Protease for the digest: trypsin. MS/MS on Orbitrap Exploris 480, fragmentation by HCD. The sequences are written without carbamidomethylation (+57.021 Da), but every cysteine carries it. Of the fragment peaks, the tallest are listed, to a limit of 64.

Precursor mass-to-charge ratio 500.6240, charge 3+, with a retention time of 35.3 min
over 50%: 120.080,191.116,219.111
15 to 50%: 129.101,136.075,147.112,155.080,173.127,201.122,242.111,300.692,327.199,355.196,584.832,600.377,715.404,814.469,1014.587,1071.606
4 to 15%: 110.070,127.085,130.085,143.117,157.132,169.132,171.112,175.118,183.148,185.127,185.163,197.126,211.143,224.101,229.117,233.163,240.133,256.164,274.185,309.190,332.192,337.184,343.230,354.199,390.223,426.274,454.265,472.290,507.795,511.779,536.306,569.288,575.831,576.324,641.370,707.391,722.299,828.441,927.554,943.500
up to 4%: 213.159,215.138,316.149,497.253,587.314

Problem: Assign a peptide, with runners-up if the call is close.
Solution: AFLPGSLVDTRPVK, probability 99%

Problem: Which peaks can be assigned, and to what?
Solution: 120.080 is Imm-F, 127.085 is internal-PG-CO, 129.101 is y1-H2O, 130.085 is y1-NH3, 147.112 is y1, 155.080 is internal-PG, 169.132 is internal-PV-CO, 173.127 is internal-SL-CO, 183.148 is internal-LP-CO, 185.163 is internal-LV-CO, 191.116 is a2, 197.126 is internal-PV, 201.122 is internal-SL, 211.143 is internal-LP, 213.159 is internal-LV, 219.111 is b2, 224.101 is internal-PGS-H2O, 242.111 is internal-PGS, 300.692 is y5++, 316.149 is internal-VDT, 332.192 is b3, 343.230 is y3, 355.196 is internal-LPGS, 390.223 is y11+++, 454.265 is internal-PGSLV, 507.795 is y9++, 536.306 is y10++, 569.288 is internal-PGSLVD, 575.831 is y11-H2O++, 576.324 is y11-NH3++, 584.832 is y11++, 600.377 is y5, 641.370 is y12++, 715.404 is y6, 814.469 is y7, 927.554 is y8, 1014.587 is y9, 1071.606 is y10